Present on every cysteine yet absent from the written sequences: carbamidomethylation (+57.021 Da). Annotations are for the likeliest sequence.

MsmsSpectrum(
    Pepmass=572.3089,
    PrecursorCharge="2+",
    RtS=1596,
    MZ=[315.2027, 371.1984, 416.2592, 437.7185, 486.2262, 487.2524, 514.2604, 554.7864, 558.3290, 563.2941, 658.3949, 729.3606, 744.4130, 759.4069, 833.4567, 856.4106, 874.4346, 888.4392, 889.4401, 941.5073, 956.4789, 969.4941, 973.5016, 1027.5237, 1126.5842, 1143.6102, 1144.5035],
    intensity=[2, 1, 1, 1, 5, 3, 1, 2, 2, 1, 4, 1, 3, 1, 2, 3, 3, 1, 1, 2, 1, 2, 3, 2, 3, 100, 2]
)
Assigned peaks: 1143.6102 = precursor; 486.2262 = b4; 658.3949 = y5; 856.4106 = b7; 969.4941 = b8; 1027.5237 = y8-NH3; 563.2941 = precursor-H2O(2+); 889.4401 = y7+i; 514.2604 = y8-NH3(2+); 888.4392 = y7; 371.1984 = b3; 416.2592 = y3
Best candidate: VRDDIEQIR
Assignment confidence: probable, 90%
Mods: none
Molecular formula: C47H82N16O17
Calculated monoisotopic mass: 1142.6044 Da
Mass error: -1.0 ppm
Explained intensity: 80%
Backbone bonds with an ion: 6 of 8
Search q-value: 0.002
Protein: Molybdenum cofactor biosynthesis protein B (moaB, A0A0H3C3L0)
Residues: 59-67
Organism: Caulobacter vibrioides
Termini: one end was not made by the enzyme
Residues whose order the peaks leave open: V1-R2, I5-E6

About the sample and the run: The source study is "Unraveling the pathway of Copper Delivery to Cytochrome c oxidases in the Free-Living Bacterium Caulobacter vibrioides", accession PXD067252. The specimen is from Caulobacter vibrioides NA1000. Experimental condition: strain: NA1000; material: whole cells. Enzymatic digestion was performed using trypsin. Data were collected on timsTOF Pro.